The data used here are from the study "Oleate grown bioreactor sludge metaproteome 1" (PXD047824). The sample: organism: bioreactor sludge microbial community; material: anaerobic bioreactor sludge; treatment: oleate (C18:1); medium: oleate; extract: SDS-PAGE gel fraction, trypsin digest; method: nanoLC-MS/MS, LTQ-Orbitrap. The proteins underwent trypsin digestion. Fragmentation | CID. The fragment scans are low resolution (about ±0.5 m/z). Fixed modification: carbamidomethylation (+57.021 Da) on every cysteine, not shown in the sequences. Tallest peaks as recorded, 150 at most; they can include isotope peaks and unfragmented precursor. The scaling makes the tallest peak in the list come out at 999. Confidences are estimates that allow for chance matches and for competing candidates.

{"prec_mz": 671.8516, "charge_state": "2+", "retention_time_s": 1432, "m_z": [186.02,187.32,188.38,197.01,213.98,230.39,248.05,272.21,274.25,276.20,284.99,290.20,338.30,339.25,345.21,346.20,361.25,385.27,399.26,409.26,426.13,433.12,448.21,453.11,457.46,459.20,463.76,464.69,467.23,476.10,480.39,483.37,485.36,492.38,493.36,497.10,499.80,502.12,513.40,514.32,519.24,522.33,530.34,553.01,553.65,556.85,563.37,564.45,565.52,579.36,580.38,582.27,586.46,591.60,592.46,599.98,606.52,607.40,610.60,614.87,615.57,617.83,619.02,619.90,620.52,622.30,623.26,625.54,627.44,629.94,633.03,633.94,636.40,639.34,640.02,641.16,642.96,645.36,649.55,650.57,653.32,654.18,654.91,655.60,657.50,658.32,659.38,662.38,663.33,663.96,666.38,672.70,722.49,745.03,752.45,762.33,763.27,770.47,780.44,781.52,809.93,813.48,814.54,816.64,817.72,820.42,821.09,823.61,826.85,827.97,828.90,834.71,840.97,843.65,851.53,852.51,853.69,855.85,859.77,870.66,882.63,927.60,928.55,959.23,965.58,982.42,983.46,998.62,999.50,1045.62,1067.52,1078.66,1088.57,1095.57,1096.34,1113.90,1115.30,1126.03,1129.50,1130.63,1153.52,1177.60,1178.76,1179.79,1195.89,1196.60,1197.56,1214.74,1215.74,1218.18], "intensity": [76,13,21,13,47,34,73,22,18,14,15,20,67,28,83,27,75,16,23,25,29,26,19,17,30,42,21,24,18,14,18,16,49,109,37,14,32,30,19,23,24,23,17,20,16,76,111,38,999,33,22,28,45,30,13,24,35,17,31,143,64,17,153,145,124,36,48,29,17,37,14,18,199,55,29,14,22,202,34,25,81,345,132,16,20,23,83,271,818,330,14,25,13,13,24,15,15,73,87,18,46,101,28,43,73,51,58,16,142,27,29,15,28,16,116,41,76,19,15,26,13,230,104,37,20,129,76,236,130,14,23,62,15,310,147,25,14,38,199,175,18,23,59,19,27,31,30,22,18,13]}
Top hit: NVMANHLAMITK [99%]
Modified residues: none | Mass error: -0.8 ppm | Cleavages seen: 10 of 11 | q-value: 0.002 | Measured neutral mass: 1341.689 Da | Order not shown by the fragments: H6-L7
Assignments: 345.21 = b3; 361.25 = y3; 399.26 = b4-NH3; 492.38 = y4; 493.36 = y4+i; 563.37 = y5; 564.45 = y5+i; 565.52 = y10²⁺; 614.87 = y11²⁺; 639.34 = a6; 659.38 = y6-NH3; 663.33 = parent-H2O²⁺; 752.45 = a7; 780.44 = b7; 781.52 = b7+i; 813.48 = y7; 814.54 = y7+i; 851.53 = b8; 852.51 = b8+i; 927.60 = y8; 928.55 = y8+i; 982.42 = b9; 983.46 = b9+i; 998.62 = y9; 999.50 = y9+i; 1078.66 = b10-NH3; 1095.57 = b10; 1129.50 = y10; 1130.63 = y10+i; 1196.60 = b11